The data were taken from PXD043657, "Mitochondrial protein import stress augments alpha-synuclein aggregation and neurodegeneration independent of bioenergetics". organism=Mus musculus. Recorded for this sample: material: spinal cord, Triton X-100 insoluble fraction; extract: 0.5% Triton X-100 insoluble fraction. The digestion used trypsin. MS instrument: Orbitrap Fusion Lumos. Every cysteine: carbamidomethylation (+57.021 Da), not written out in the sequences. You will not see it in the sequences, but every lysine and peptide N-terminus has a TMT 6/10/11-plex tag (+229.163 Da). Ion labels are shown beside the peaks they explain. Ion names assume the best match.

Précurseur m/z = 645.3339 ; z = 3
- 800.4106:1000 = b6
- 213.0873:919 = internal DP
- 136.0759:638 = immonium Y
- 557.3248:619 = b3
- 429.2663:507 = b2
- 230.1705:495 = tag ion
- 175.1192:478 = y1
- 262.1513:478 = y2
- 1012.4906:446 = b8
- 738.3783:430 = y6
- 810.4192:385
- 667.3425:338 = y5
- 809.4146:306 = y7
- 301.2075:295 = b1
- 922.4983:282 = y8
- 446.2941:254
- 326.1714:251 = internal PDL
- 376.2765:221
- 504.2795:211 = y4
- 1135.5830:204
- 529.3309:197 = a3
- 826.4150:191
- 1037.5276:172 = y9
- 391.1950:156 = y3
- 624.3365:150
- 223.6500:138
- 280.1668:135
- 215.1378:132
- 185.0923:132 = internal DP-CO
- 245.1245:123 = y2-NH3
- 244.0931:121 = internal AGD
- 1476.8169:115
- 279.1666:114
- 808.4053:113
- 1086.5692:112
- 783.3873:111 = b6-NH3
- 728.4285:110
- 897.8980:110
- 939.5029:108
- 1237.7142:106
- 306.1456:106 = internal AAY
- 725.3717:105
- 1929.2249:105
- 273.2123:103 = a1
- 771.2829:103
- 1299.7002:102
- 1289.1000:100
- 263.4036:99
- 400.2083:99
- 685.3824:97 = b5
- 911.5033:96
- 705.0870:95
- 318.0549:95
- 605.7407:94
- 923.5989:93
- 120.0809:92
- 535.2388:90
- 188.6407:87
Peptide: AQQAGDPDLAAYLESR
Confidence in the match: confident, 99%
Modified residues: only the fixed ones; Molecular formula: C80[13C]4H133N22[15N]O29; Monoisotopic mass: 1932.9744 Da; Precursor mass error: +2.8 ppm; Protein: Diacylglycerol kinase iota (Dgki, D3YWQ0); Taxon: Mus musculus; Measured neutral mass: 1932.980 Da